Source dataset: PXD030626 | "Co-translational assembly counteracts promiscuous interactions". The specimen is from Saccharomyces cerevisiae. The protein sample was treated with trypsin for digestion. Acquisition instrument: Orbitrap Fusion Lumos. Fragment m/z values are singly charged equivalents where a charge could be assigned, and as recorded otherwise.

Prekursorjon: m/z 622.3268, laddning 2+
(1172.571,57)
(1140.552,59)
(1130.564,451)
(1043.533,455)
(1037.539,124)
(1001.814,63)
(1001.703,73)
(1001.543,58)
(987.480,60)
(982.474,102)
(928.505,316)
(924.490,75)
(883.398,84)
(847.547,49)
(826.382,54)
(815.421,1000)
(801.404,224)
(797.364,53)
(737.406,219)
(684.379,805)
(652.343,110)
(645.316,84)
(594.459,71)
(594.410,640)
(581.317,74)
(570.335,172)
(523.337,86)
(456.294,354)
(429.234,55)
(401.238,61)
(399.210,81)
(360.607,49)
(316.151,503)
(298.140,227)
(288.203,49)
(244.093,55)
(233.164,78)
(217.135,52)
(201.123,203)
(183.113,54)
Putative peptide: LSDLMNNPALR [near certain]
Mods: none
Chemical formula: C52H90N16O17S
Calculated mass: 1242.6391 Da
Precursor error: -0.0 ppm
Cleavages seen: 8 of 10
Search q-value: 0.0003
Organism: Saccharomyces cerevisiae
Neutral mass: 1242.639 Da
Specificity: one end was not made by the enzyme
Fragment assignments: 288.20 is y2; 456.29 is y4; 570.34 is y5; 684.38 is y6; 815.42 is y7; 928.51 is y8; 1043.53 is y9; 1130.56 is y10; 201.12 is b2; 316.15 is b3; 429.23 is b4; 183.11 is b2-H2O; 298.14 is b3-H2O; 401.24 is a4